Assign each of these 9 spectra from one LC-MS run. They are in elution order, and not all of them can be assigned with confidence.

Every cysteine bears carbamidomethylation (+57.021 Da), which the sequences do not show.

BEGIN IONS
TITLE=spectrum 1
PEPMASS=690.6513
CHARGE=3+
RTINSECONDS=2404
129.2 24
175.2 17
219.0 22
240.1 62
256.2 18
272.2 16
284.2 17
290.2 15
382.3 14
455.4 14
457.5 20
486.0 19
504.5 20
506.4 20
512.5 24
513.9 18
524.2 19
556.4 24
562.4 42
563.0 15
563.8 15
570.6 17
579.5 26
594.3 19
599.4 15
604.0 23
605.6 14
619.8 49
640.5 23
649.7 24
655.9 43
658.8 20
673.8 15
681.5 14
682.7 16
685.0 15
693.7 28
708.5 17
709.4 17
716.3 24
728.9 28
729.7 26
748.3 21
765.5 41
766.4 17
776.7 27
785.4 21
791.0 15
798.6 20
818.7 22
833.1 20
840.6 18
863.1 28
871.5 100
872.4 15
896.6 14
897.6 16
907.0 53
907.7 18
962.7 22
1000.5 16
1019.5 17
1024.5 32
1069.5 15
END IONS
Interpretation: GSLAGDLAAQGEHN[+0.9840]SDGDVQK, 90%
What each peak is: 871.5 -> y17++, 240.1 -> b3-H2O, 907.0 -> y18++, 562.4 -> y16+++, 728.9 -> y14++, 962.7 -> b20++, 748.3 -> y7, 785.4 -> y15++, 524.2 -> y15+++, 1000.5 -> y9

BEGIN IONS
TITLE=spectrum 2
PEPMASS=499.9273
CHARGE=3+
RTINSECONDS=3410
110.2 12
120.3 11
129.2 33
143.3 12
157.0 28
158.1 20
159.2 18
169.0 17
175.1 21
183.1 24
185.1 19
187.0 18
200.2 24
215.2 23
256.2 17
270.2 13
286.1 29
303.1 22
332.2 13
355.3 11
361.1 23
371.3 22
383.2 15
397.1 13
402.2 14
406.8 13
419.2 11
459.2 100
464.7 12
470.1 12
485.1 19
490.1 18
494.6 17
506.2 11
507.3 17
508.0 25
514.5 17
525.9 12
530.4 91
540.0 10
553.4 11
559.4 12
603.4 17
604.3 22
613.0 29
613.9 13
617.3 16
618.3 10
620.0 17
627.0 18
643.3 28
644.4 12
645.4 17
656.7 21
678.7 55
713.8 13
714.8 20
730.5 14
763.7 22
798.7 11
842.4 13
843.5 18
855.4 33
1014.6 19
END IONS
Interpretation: AQN[+0.9840]GSEGPLLAGVAGR, 90%
What each peak is: 459.2 -> b5 or y5, 530.4 -> y6, 855.4 -> b9, 286.1 -> y3-NH3, 643.3 -> y7, 200.2 -> b2, 183.1 -> b2-NH3, 215.2 -> y2-NH3, 303.1 -> y3, 175.1 -> y1, 402.2 -> y4, 713.8 -> y15++, 644.4 -> y7 M+1

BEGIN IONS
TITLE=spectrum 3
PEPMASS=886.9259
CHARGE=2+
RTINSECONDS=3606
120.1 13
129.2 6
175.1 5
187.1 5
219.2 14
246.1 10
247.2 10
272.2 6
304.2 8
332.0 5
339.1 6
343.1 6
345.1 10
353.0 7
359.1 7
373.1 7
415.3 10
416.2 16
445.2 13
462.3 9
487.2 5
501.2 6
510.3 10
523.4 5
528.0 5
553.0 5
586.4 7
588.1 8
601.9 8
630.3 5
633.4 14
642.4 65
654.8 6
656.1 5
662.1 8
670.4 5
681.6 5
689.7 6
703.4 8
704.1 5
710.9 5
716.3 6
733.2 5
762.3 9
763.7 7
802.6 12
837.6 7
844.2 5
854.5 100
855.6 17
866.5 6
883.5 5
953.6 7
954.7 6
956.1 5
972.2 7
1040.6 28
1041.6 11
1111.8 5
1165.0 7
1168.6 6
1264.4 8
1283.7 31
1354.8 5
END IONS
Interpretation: FVGDAN[+0.9840]GASVPDPEAVAR, 98%
What each peak is: 854.5 -> y8, 642.4 -> y6, 1283.7 -> y13, 1040.6 -> y10, 855.6 -> y8 M+1, 416.2 -> y4, 633.4 -> y13-H2O++, 219.2 -> a2, 1041.6 -> y10 M+1, 246.1 -> y2, 345.1 -> y3, 462.3 -> a5, 588.1 -> b6-NH3, 304.2 -> b3, 837.6 -> y8-NH3, 953.6 -> y9, 716.3 -> b8-NH3, 1168.6 -> y12, 1354.8 -> y14, 733.2 -> b8, 175.1 -> y1

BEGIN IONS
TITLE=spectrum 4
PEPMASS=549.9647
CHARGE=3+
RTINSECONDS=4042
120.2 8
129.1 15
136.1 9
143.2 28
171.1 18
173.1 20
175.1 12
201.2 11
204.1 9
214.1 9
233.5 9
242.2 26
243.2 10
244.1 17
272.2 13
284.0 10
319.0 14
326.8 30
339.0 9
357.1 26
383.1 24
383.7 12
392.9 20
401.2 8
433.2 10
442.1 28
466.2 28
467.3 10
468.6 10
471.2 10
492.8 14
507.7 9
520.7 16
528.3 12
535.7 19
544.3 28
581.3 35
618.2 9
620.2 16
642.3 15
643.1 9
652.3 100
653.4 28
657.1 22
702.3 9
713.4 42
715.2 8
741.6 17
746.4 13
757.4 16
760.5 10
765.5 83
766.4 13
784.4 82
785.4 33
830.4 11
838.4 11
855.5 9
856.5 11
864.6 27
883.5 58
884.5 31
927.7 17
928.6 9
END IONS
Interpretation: [+43.0058]-LREEAAAVLADYKR, 50%; something unlisted, 50%
What each peak is: 652.3 -> y5, 765.5 -> y6, 784.4 -> b7, 883.5 -> b8, 713.4 -> b6, 581.3 -> y4, 785.4 -> b7 M+1, 884.5 -> b8 M+1, 442.1 -> b3 or b8++, 466.2 -> y3, 653.4 -> y5 M+1, 544.3 -> parent-H2O+++, 864.6 -> y7, 392.9 -> b7++, 642.3 -> b5, 129.1 -> a1, 746.4 -> y13++, 766.4 -> y6 M+1, 175.1 -> y1, 468.6 -> y8++, 467.3 -> y3 M+1, 136.1 -> imm. Y

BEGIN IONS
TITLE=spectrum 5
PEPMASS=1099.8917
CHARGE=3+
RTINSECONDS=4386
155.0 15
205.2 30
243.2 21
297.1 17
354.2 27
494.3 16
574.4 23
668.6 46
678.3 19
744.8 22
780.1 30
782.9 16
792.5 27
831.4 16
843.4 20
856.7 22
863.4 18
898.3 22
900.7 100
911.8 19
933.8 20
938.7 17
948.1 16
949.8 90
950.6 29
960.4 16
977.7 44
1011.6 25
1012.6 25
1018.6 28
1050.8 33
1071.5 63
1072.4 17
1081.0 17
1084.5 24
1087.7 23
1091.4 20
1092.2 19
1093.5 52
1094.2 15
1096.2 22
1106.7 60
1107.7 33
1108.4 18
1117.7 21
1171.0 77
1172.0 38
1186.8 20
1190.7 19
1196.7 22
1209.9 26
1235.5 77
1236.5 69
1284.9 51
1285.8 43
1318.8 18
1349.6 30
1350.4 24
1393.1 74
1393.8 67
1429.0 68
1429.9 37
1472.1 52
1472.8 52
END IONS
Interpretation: GPAQSASEVEQASGVSVFRPDGSTAPDAPVIIR via the M+2 peak, 80%; GPAQSASEVEQ[+0.9840]ASGVSVFRPDGSTAPDAPVIIR via the M+1 peak, 10%
Either deamidation, or the instrument picked a heavier isotope.
What each peak is, taking the likeliest candidate: 949.8 -> y18++, 1235.5 -> y24++, 1171.0 -> y23++, 1393.1 -> y27++, 1071.5 -> y21++, 1106.7 -> y22++, 1093.5 -> parent-H2O+++, 1472.1 -> y29++, 1284.9 -> y25++, 668.6 -> y6, 1050.8 -> b21++, 1349.6 -> y26++, 354.2 -> b4, 1084.5 -> b11, 1196.7 -> y12, 856.7 -> y16++, 494.3 -> b6-H2O, 782.9 -> y15++, 155.0 -> b2

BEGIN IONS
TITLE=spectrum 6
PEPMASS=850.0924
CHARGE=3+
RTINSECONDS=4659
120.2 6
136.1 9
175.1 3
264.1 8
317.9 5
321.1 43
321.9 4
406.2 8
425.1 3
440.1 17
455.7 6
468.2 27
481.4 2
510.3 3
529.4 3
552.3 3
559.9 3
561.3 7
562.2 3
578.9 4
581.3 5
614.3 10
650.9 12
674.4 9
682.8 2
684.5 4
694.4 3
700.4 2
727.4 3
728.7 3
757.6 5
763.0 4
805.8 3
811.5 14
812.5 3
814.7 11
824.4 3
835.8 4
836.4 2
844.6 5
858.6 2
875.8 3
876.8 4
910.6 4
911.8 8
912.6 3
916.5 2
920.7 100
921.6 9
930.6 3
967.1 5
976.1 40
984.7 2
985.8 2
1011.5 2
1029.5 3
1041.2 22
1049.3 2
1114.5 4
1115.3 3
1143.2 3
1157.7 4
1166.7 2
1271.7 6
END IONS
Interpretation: [+43.0058]-GYGFIQPDNGGKDVFVHISAVER, 90%
What each peak is: 920.7 -> y17++, 321.1 -> b3, 468.2 -> b4, 1041.2 -> y19++, 440.1 -> a4, 811.5 -> y7, 650.9 -> y18-H2O+++, 814.7 -> y15++, 614.3 -> y17+++, 136.1 -> imm. Y, 674.4 -> y6, 911.8 -> y17-H2O++ or y17-NH3++, 264.1 -> b2, 406.2 -> y7++, 561.3 -> y5, 1271.7 -> y11, 120.2 -> imm. F, 757.6 -> y14++, 581.3 -> b5, 910.6 -> y8, 578.9 -> y10++, 812.5 -> y7 M+1, 175.1 -> y1, 529.4 -> y9++, 1143.2 -> y21++, 562.2 -> y5 M+1, 700.4 -> y12++, 984.7 -> y18++

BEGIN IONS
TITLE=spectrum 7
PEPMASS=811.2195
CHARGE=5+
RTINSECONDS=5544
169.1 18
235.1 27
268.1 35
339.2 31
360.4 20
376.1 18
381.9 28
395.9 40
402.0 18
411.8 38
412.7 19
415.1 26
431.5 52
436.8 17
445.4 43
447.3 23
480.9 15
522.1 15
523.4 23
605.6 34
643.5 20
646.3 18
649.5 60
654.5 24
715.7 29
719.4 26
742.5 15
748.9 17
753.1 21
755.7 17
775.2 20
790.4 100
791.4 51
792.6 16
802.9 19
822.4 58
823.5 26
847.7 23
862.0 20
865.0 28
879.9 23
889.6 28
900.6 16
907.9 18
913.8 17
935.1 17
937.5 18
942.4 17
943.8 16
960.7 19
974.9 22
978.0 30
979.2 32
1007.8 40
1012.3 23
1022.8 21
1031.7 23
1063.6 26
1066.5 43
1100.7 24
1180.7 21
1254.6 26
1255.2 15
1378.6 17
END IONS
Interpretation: AIVHALNAVAAPVAFVEVESDKGHDAFLLDEPAMFSAAK via the M+1 peak, 90%
What each peak is: 790.4 -> b8, 822.4 -> y8, 791.4 -> b8 M+1, 445.4 -> b9++, 1066.5 -> y10, 1007.8 -> y28+++, 395.9 -> b8++, 411.8 -> y8++, 605.6 -> b6, 889.6 -> b9, 823.5 -> y8 M+1, 719.4 -> b7, 1100.7 -> a12, 654.5 -> y6, 523.4 -> y5, 1031.7 -> b11, 1180.7 -> y22-H2O++, 360.4 -> b7++, 960.7 -> b10, 376.1 -> y4, 480.9 -> b10++, 1255.2 -> b36+++

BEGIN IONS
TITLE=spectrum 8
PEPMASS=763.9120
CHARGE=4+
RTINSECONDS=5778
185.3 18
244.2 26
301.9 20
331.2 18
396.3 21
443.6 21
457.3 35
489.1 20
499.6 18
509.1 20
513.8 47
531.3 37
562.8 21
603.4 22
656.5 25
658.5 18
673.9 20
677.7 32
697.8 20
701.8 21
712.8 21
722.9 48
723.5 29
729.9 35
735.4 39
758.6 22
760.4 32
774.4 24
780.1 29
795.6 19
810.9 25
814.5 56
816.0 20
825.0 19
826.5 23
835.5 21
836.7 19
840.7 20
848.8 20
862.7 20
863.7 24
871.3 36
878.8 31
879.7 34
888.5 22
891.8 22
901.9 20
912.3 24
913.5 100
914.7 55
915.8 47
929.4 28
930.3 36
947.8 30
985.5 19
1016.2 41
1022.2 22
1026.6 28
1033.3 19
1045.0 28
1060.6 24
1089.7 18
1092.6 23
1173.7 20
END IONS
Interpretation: RAAITDADVILSAGPAGVSILTAEDLESAPK via the M+1 peak, 90%
What each peak is: 913.5 -> b9 or y19++, 814.5 -> b8, 513.8 -> b10++, 531.3 -> y5, 457.3 -> b9++, 1026.6 -> b10, 244.2 -> y2, 1060.6 -> y10, 888.5 -> y8, 1173.7 -> y11

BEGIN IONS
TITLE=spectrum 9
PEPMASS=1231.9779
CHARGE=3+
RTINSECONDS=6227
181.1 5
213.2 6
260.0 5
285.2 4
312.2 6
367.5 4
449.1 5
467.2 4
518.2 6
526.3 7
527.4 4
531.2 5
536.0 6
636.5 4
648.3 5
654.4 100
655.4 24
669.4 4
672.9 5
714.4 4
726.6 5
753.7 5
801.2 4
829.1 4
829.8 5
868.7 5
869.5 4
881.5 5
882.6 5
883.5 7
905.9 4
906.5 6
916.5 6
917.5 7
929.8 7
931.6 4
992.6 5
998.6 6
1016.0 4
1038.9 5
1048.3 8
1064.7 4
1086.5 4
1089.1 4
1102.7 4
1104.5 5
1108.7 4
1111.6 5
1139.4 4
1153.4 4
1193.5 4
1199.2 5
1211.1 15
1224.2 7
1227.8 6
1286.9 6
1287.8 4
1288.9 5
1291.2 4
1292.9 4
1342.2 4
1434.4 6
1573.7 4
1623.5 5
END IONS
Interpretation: VIVGKPTSPTPTFSGMMEYAVVNPSWYVPPSILK via the M+1 peak, 90%
What each peak is: 654.4 -> y6, 655.4 -> y6 M+1, 1048.3 -> b20++, 312.2 -> b3, 1286.9 -> y11, 916.5 -> y8, 213.2 -> b2, 753.7 -> y7, 1102.7 -> y9, 636.5 -> y6-H2O, 1287.8 -> y11 M+1

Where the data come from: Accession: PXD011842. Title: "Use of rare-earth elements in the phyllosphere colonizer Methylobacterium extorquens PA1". Sample organism: Methylorubrum extorquens PA1. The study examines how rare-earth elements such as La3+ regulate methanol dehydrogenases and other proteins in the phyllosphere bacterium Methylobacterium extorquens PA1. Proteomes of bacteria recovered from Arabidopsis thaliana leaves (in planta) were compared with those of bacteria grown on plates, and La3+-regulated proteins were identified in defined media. Sample conditions: strain: PA1; material: bacterial cells. The proteins had been digested by trypsin. Spectra from Orbitrap Fusion, fragmentation method HCD. The fragment scans are low resolution (about ±0.5 m/z).